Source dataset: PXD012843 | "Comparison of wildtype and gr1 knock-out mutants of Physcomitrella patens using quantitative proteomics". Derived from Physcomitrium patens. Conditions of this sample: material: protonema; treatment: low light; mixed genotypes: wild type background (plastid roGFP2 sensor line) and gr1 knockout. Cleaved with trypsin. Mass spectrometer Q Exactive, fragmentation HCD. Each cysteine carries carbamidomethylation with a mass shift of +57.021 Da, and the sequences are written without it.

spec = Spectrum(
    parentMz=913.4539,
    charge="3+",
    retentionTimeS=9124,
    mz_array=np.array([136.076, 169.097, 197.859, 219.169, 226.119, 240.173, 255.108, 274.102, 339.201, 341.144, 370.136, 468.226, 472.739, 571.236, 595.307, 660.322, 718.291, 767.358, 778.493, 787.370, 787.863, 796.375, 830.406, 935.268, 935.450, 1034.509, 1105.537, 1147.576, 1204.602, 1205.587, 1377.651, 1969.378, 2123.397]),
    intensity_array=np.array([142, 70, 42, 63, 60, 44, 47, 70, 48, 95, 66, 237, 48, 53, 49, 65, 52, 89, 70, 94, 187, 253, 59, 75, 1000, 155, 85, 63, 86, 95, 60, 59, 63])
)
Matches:
#1 YTINDVHYVVDGNTLVPAGDTEFAK	highly likely, 90%
Modifications: none; Error: +6.0 ppm; Explained intensity: 74%; Cleavages seen: 8 of 24; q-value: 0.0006; Species: Physcomitrium patens; Neutral mass: 2737.340 Da; Order not fixed by the main ion series: Y1-V9, G12-T14, P17-A18, G19-D20, T21-K25
Matched peaks:
595.307: y5
767.358: y7
935.450: y9
468.226: y9++
1034.509: y10
1105.537: b9
1204.602: b10
660.322: b11++
796.375: b14++
787.370: b14-H2O++
787.863: b14-NH3++
169.097: internal PA
226.119: internal PAG
274.102: internal GDT
341.144: internal PAGD
571.236: internal PAGDTE
136.076: Imm-Y